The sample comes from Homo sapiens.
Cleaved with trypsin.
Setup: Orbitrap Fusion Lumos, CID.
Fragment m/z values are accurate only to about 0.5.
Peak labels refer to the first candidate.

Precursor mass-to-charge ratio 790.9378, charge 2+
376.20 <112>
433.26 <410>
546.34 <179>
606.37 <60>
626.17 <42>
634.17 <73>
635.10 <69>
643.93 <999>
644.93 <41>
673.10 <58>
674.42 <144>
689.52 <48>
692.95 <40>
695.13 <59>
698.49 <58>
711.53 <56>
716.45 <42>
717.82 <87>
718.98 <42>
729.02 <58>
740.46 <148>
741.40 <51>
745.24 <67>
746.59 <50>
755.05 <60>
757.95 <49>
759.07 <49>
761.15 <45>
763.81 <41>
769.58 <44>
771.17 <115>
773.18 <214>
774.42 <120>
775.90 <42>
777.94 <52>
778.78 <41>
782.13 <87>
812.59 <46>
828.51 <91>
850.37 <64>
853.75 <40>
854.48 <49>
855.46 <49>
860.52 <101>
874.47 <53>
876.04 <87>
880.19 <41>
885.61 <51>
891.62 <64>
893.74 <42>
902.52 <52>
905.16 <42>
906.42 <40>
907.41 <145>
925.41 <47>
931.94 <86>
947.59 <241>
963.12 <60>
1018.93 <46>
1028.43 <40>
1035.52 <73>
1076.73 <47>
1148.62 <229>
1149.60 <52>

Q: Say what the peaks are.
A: 376.20 = y1 +K[TMT6plex], 433.26 = y2 +G, 546.34 = y3 +I, 674.42 = y4 +Q, 860.52 = y5 +W, 947.59 = y6 +S, 643.93 = y9++ +PLE, 907.41 = b7, 1035.52 = b8 +Q, 1148.62 = b9 +I, 782.13 = prec-H2O++, 1149.60 = b9 isotope

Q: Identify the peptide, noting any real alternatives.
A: FFPLESWQIGK[TMT6plex]
How sure: 99%

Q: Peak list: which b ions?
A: b7, b8 and b9.